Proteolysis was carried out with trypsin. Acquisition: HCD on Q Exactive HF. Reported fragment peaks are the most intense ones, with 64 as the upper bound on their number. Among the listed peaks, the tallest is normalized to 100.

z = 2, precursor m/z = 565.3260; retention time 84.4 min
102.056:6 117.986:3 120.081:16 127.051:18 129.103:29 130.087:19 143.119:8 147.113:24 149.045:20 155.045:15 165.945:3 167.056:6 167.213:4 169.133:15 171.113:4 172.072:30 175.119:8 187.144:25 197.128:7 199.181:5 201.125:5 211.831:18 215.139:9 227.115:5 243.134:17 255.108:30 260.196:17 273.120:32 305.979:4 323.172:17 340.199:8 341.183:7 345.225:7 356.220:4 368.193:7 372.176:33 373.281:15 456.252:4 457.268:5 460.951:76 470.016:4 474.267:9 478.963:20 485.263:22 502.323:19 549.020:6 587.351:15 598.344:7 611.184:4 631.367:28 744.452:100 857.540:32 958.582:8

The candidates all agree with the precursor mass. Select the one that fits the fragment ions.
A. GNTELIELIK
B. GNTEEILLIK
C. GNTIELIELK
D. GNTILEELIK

D. Matches (b and y ions) = 8 for A, 7 for B, 8 for C and 10 for D.

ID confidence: 99%
Fragment ions: y1 = 147.113; y2 = 260.196; y3 = 373.281; y4 = 502.323; y5 = 631.367; y6 = 744.452; y7 = 857.540; y8 = 958.582; b2 = 172.072; b3 = 273.120; y1-H2O = 129.103; y1-NH3 = 130.087; b2-NH3 = 155.045; b3-H2O = 255.108; b4-H2O = 368.193; int(TI-CO) = 187.144; int(TI-H2O) = 197.128; int(TI) = 215.139; int(LE) = 243.134; int(ILE) = 356.220; int(LEE) = 372.176; int(TILE) = 457.268; int(ILEE) = 485.263; Imm-E = 102.056